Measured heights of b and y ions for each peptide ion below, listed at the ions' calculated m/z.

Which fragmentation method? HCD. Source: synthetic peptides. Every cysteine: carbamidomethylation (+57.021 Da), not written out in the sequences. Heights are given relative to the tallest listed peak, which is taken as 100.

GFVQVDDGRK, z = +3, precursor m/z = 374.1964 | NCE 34
817.416 = 13 [y7]
689.358 = 81 [y6]
590.289 = 75 [y5]
475.262 = 69 [y4]
360.235 = 98 [y3]
295.648 = 15 [y5++]
205.097 = 39 [b2]
180.621 = 17 [y3++]
147.113 = 100 [y1]

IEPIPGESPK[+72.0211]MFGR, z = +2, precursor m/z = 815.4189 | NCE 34
1387.704 = 9 [y12]
1290.651 = 3 [y11]
1177.567 = 100 [y10]
1080.514 = 12 [y9]
1023.493 = 7 [y8]
894.450 = 13 [y7]
807.418 = 14 [y6]
710.365 = 1 [y5]
645.829 = 1 [y11++]
589.287 = 33 [y10++]
510.249 = 2 [y4]
453.271 = 2 [b4]
447.729 = 1 [y7++]
379.209 = 3 [y3]
340.187 = 10 [b3]
243.134 = 19 [b2]
232.140 = 2 [y2]
175.119 = 8 [y1]

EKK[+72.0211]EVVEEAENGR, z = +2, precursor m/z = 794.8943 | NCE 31
1414.670 = 1 [b12]
1357.648 = 1 [b11]
1331.644 = 42 [y11]
1131.528 = 76 [y10]
1114.563 = 1 [b9]
1043.526 = 1 [b8]
1002.485 = 67 [y9]
914.483 = 2 [b7]
903.417 = 100 [y8]
804.348 = 73 [y7]
785.440 = 7 [b6]
730.373 = 21 [y12++]
707.838 = 1 [b12++]
686.372 = 11 [b5]
679.328 = 2 [b11++]
675.306 = 29 [y6]
666.326 = 10 [y11++]
622.306 = 1 [b10++]
587.304 = 14 [b4]
546.263 = 28 [y5]
475.226 = 16 [y4]
458.261 = 62 [b3]
452.212 = 1 [y8++]
346.183 = 18 [y3]
258.145 = 13 [b2]
232.140 = 6 [y2]
175.119 = 23 [y1]

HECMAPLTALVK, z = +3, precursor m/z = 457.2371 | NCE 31
1011.439 = 1 [b9]
839.354 = 1 [b7]
812.524 = 2 [y8]
741.487 = 100 [y7]
726.270 = 1 [b6]
644.434 = 21 [y6]
629.217 = 49 [b5]
558.180 = 61 [b4]
531.350 = 34 [y5]
472.286 = 3 [y9++]
470.704 = 2 [b8++]
430.302 = 10 [y4]
427.139 = 89 [b3]
406.766 = 1 [y8++]
371.247 = 39 [y7++]
363.639 = 2 [b6++]
359.265 = 7 [y3]
315.112 = 5 [b5++]
279.594 = 2 [b4++]
267.109 = 29 [b2]
246.181 = 22 [y2]
214.073 = 6 [b3++]
147.113 = 25 [y1]
134.058 = 1 [b2++]

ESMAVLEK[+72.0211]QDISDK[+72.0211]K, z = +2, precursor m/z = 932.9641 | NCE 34
1517.806 = 12 [y12]
1446.769 = 27 [y11]
1347.700 = 100 [y10]
1234.616 = 56 [y9]
1105.573 = 53 [y8]
905.457 = 25 [y7]
868.443 = 8 [y14++]
777.399 = 34 [y6]
662.372 = 27 [y5]
631.312 = 7 [b6]
553.290 = 6 [y8++]
549.288 = 78 [y4]
518.228 = 16 [b5]
462.256 = 21 [y3]
419.159 = 49 [b4]
348.122 = 27 [b3]
347.229 = 66 [y2]
217.082 = 16 [b2]
147.113 = 18 [y1]

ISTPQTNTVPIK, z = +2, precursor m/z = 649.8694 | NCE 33
1185.647 = 15 [y11]
1098.615 = 12 [y10]
997.568 = 77 [y9]
900.515 = 20 [y8]
772.456 = 48 [y7]
742.373 = 3 [b7]
671.409 = 10 [y6]
557.366 = 4 [y5]
549.811 = 16 [y10++]
499.287 = 96 [y9++]
456.318 = 10 [y4]
450.761 = 2 [y8++]
357.250 = 100 [y3]
302.171 = 2 [b3]
260.197 = 9 [y2]
201.123 = 15 [b2]
147.113 = 42 [y1]